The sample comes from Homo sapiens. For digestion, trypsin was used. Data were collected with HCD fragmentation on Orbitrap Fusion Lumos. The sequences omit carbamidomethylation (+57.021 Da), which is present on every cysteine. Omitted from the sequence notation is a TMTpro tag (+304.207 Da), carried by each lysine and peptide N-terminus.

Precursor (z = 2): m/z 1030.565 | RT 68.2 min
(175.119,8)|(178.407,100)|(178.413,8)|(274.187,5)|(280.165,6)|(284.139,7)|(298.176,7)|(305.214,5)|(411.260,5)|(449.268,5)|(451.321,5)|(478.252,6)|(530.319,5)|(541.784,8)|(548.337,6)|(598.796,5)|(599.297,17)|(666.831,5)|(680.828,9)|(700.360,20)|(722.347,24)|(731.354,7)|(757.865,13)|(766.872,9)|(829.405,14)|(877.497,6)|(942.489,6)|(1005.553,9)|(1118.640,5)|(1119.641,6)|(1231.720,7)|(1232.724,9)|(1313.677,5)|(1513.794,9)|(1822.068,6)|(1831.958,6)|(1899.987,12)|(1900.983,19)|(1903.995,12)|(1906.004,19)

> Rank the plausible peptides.
GSVSLEQILPAEEEVR
Chance of being right: 99%

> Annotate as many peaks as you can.
| m/z | ion |
|---|---|
| 175.119 | y1 |
| 274.187 | y2 |
| 829.405 | y7 |
| 942.489 | y8 |
| 449.268 | b2 |
| 548.337 | b3 |
| 877.497 | b6 |
| 1005.553 | b7 |
| 1118.640 | b8 |
| 1231.720 | b9 |
| 305.214 | cleaved tag |
| 1119.641 | b8 13C |
| 1232.724 | b9 13C |